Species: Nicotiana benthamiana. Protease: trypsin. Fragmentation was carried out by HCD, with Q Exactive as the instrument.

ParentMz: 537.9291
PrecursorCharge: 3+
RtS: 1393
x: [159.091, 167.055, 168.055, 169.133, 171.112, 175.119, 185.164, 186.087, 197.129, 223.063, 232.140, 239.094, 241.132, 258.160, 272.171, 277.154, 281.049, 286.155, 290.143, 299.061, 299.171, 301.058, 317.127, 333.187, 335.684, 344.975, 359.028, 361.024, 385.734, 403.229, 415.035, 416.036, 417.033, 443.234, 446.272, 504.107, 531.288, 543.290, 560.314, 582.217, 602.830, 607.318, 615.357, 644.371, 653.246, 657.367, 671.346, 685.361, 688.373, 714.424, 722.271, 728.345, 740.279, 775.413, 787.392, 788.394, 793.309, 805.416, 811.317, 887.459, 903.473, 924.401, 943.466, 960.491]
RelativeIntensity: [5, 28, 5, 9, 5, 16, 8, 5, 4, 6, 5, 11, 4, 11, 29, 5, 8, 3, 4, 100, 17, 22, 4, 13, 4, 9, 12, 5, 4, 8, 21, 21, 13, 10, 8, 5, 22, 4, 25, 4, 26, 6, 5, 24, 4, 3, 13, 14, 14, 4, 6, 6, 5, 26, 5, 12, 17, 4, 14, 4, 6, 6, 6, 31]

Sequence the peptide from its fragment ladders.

A neutral mass of 1610.765 Da follows from the precursor at m/z 537.9291 with charge 3+.

Take water plus a proton (19.018) as the start and read the y series from the C-terminus:
y1 175.119: +156.101 = R
y2 232.140: +57.021 = G
y3 333.187: +101.047 = T
y4 446.272: +113.085 = L/I
y5 560.314: +114.042 = N
y6 688.373: +128.059 = Q
From the end of the y ladder to the whole peptide (MH+): 923.40 = residues left unassigned

b series, read from the N-terminus, beginning at a proton (1.007):
b ion 582.217: +581.210 = residues left unassigned
b ion 653.246: +71.029 = A
b ion 740.279: +87.033 = S
b ion 811.317: +71.038 = A
b ion 924.401: +113.084 = L/I

Combined: [581.210 Da]ASALQNLTGR. These steps give only the mass of each gap. Any L could be I.

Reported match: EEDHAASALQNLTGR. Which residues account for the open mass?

EEDHA weighs 581.208, for the gap of 581.210.
Peptide mass: 1610.765 Da (calculated).

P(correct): 0.99
Annotated peaks: 175.12 = y1+, 232.14 = y2+, 333.19 = y3+, 446.27 = y4+, 560.31 = y5+, 688.37 = y6+, 582.22 = b5+, 653.25 = b6+, 740.28 = b7+, 811.32 = b8+, 924.40 = b9+, 543.29 = y5-NH3+, 671.35 = y6-NH3+, 335.68 = y6-H2O++, 722.27 = b7-H2O+, 793.31 = b8-H2O+